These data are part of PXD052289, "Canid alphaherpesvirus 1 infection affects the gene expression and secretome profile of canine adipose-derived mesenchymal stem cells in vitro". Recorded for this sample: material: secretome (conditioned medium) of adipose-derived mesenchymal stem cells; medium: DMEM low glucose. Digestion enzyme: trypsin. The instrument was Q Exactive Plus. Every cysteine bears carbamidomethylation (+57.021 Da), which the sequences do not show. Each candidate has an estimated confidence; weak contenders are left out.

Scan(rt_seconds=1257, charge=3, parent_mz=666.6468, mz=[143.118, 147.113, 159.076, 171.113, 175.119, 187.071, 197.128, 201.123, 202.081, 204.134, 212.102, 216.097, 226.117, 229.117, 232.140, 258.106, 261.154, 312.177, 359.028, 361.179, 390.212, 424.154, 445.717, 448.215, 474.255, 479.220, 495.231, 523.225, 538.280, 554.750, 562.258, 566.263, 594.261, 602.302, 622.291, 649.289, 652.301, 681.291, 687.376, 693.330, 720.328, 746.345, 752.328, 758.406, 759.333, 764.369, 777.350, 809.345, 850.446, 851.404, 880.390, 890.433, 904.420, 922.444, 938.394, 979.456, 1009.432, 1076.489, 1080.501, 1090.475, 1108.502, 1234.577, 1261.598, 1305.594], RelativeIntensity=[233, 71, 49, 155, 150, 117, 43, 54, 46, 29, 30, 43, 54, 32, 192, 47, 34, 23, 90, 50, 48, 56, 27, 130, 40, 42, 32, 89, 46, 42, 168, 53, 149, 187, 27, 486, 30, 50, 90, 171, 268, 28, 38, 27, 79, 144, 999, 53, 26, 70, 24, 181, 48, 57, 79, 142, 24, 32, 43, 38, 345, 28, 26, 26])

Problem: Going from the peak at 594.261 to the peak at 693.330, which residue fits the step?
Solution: It works out to 99.069, which fits valine (V) (residue mass 99.068).

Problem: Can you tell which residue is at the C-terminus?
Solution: It is arginine (R).

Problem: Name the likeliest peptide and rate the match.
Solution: AVGNDHVASAGELGASNSEGR, very high, 99%

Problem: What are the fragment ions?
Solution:
a2	143.12
AS internal	159.08
b2	171.11
y1	175.12
GE internal	187.07
SN internal	202.08
y4-NH3++	216.10
y2	232.14
AGE internal	258.11
y3	361.18
y9++	445.72
y4	448.22
b12++	554.75
y5	562.26
b6	594.26
y6	649.29
b7	693.33
y7	720.33
y8-H2O	759.33
b8	764.37
y8	777.35
b9	851.40
y9	890.43
b10-H2O	904.42
b10	922.44
b11	979.46
y11	1076.49
a12	1080.50
b12	1108.50
y13	1234.58
y14	1305.59

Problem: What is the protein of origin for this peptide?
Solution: LRR binding FLII interacting protein 1 (A0A8C0T4W0), residues 1128 to 1148 (not unique: other genes encoding it, 17).

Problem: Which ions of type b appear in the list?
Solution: b2, b6, b7, b8, b9, b10, b11 and b12.

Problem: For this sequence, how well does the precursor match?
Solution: By calculation the m/z is 666.6472, which means an error of -0.6 ppm.

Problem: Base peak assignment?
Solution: The peak at m/z 777.350 is assigned to y8, which represents the last 8 residues (GASNSEGR), charge 1+.